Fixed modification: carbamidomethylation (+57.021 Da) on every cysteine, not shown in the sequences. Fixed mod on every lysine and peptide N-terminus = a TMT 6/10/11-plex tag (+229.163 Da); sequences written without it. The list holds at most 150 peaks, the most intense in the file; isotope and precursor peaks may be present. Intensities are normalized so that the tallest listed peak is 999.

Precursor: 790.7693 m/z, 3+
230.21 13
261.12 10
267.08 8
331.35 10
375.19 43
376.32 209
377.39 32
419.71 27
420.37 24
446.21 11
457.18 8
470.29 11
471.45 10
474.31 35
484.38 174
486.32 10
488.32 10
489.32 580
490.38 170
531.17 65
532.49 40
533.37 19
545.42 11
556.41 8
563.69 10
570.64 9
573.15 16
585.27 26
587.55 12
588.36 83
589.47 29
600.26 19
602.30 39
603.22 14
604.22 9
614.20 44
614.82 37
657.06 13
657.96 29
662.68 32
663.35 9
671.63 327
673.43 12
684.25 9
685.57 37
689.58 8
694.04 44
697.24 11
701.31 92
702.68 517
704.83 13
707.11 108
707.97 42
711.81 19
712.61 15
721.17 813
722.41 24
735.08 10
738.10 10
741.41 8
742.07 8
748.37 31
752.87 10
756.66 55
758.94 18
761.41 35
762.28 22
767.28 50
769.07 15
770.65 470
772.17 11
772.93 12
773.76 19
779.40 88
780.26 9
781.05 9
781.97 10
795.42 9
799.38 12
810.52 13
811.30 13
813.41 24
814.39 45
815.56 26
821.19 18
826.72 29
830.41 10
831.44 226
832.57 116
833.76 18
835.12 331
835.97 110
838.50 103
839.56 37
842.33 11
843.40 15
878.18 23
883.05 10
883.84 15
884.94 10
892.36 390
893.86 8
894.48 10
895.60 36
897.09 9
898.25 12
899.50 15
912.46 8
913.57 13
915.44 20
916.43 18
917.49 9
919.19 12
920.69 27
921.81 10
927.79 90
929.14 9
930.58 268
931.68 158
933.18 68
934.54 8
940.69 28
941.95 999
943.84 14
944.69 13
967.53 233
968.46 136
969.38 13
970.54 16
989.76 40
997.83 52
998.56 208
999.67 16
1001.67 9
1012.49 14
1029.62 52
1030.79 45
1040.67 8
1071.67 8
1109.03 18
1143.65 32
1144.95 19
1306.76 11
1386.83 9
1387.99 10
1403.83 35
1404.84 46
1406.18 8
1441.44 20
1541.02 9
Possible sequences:
1. WDAVHEPYNVVENVLK (prob. 99%)
Formula: C104[13C]8H170N24[15N]2O30
Error: +3.2 ppm
Matched intensity: 73%
Bonds covered: 13 of 15
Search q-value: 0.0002
Organism: Paratrimastix pyriformis
Observed mass: 2369.286 Da
Peak identities:
b14^2+: 941.95
b10^2+: 721.17
y2: 489.32
y10^2+ or y4: 702.68
b11^2+: 770.65
b13^2+: 892.36
b12^2+: 835.12
b9^2+: 671.63
y6: 930.58
b6: 967.53
y5: 831.44
y1: 376.32
b6^2+: 484.38
y2 13C: 490.38
y6 13C: 931.68
b6 13C: 968.46
y5 13C: 832.57
b5: 838.50
b4: 701.31
y3: 588.36
b2: 531.17
y7: 1029.62
y5-NH3: 814.39
b3: 602.30
b5 13C: 839.56
y10: 1403.83
b11-H2O^2+: 761.41
y8: 1143.65
y1 13C: 377.39
y3 13C: 589.47
b5^2+: 419.71
y14^2+: 920.69
y5-NH3 13C: 815.56
y5-H2O: 813.41
b3 13C: 603.22

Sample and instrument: The sample analysed here came from Paratrimastix pyriformis. Sample conditions: material: cells; tmt channels: differential centrifugation subcellular fractions (LOPIT). For digestion, trypsin was used. Data were collected with CID fragmentation on Orbitrap Fusion. Fragment tolerance: 0.5 m/z.